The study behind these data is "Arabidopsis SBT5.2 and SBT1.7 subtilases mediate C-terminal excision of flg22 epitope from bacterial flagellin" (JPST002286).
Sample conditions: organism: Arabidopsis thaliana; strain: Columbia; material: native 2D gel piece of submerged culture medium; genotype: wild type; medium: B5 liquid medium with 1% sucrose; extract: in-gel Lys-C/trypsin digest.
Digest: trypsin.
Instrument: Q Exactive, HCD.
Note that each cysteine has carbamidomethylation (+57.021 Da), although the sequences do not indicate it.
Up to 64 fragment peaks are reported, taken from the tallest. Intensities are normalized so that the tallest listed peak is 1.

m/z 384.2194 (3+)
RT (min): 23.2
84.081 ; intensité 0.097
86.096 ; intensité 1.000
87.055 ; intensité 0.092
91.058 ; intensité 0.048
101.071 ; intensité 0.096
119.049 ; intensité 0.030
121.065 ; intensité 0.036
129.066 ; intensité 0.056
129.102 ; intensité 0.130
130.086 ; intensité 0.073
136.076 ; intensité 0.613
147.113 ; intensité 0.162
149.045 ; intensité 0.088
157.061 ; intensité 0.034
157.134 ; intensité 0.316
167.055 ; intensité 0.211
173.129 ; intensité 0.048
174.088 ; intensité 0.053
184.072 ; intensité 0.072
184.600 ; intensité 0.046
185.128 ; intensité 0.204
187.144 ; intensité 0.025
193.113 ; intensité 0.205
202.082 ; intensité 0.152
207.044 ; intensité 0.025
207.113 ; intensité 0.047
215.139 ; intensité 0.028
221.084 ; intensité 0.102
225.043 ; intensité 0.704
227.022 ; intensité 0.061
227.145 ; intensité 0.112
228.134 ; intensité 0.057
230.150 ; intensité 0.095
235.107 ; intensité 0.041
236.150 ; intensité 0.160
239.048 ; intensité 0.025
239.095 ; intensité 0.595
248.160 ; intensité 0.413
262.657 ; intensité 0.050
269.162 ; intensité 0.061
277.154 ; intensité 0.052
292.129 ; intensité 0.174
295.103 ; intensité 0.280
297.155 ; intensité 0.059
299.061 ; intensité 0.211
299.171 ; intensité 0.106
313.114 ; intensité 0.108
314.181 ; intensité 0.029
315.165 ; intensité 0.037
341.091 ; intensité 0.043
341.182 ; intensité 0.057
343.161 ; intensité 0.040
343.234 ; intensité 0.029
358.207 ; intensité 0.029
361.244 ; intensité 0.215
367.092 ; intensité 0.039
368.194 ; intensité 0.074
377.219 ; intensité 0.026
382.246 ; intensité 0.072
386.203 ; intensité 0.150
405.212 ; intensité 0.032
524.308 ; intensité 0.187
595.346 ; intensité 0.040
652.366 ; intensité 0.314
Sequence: ALNSIGAYLTK (confidence 99%)
PTMs: none; Monoisotopic mass: 1149.6394 Da; Matched intensity: 61%; Cleavages seen: 9 of 10; Neutral mass: 1149.636 Da
Interpreted peaks: 84.081 = Imm-K-NH3 | 86.096 = Imm-L/I | 87.055 = Imm-N | 101.071 = int(GA-CO) | 129.066 = int(GA) | 129.102 = y1-H2O | 130.086 = y1-NH3 | 136.076 = Imm-Y | 147.113 = y1 | 157.134 = a2 | 174.088 = int(NS-CO) | 184.072 = int(NS-H2O) | 185.128 = b2 | 187.144 = int(LT-CO) | 202.082 = int(NS) | 207.113 = int(AY-CO) | 215.139 = int(LT) | 228.134 = int(LN) | 230.150 = y2-H2O | 235.107 = int(AY) | 248.160 = y2 | 262.657 = y4++ | 277.154 = int(YL) | 292.129 = int(GAY) | 297.155 = int(LNS-H2O) | 299.171 = b3 | 315.165 = int(LNS) | 343.234 = y3-H2O | 358.207 = a4 | 361.244 = y3 | 368.194 = b4-H2O | 386.203 = b4 | 405.212 = int(IGAY) | 524.308 = y4 | 595.346 = y5 | 652.366 = y6